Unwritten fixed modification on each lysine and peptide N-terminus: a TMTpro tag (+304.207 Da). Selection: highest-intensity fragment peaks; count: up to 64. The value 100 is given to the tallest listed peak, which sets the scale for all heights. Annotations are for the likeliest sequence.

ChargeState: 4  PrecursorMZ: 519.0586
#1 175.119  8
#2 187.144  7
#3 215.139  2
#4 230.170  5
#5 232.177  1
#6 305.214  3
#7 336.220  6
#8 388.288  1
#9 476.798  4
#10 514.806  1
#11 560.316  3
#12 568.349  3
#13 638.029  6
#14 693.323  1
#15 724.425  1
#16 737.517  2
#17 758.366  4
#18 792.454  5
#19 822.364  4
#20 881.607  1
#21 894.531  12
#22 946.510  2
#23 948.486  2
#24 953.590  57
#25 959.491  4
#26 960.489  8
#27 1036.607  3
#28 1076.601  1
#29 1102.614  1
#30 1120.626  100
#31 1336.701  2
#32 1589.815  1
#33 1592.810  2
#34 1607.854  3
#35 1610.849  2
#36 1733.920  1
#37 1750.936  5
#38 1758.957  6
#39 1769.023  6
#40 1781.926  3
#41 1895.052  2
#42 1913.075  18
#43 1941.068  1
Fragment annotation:
m/z 175.119: y1 +R
m/z 894.531: y5
m/z 1120.626: y7 +PE
m/z 1336.701: y9 +TD
m/z 737.517: b1 +K
m/z 953.590: b3 +TD
m/z 1102.614: y7-H2O
m/z 514.806: precursor-NH3^4
m/z 946.510: internal PETGKE
m/z 305.214: intact tag
Candidate: KTDPETGKER
Match confidence: 90%
Lower-ranked matches: none found
Modified residues: only the fixed ones
Molecular formula: C71[13C]21H156N18[15N]6O28
Bonds covered: 4 of 9
Protein match: Glycerol-3-phosphate dehydrogenase, mitochondrial (Gpd2, Q64521)
Order not shown by the fragments: T2-D3, P4-E5, T6-E9

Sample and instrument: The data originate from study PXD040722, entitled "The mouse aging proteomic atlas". In terms of species, the sample is from Mus musculus. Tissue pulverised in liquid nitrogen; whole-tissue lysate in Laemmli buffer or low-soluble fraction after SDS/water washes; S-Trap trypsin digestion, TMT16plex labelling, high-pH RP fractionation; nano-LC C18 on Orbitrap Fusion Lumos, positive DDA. Recorded for this sample: strain: C57BL/6J; genotype: wild type; mixed in run: ages 6, 15, 24 and 30 months. The digesting enzyme was trypsin. Analysis was carried out on Orbitrap Fusion Lumos.